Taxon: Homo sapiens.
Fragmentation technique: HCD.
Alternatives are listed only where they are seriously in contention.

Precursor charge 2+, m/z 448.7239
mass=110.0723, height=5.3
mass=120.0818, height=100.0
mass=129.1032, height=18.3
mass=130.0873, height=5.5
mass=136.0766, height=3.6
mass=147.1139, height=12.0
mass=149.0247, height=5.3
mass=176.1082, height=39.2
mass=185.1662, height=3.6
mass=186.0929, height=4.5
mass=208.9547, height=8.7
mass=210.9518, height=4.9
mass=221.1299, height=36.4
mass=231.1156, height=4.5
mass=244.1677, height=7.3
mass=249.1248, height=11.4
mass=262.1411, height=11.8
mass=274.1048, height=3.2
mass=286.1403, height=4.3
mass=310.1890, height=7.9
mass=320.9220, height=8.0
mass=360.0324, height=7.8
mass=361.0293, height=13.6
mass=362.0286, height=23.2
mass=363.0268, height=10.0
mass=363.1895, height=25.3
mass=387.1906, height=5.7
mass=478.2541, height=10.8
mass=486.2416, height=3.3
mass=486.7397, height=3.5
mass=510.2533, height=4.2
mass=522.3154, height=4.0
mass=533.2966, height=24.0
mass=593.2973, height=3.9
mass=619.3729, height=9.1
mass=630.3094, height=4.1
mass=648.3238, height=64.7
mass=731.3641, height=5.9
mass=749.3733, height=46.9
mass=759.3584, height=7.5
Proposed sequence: FTDGITN[Deamidated]K
Assignment confidence: 99%
Modifications: deamidation on N7 | Theoretical neutral mass: 895.4287 Da | Precursor error: +5.1 ppm | Intensity explained: 66% | Neutral mass: 895.433 Da | Residues the ladder does not order: G4-I5
Assigned peaks: [(147.1139, "y1"), (262.1411, "y2"), (363.1895, "y3"), (533.2966, "y5"), (648.3238, "y6"), (749.3733, "y7"), (249.1248, "b2"), (129.1032, "y1-H2O"), (130.0873, "y1-NH3"), (630.3094, "y6-H2O"), (731.3641, "y7-H2O"), (231.1156, "b2-H2O"), (221.1299, "a2"), (274.1048, "int(TDG)"), (286.1403, "int(DGI)"), (387.1906, "int(TDGI)"), (120.0818, "imm F")]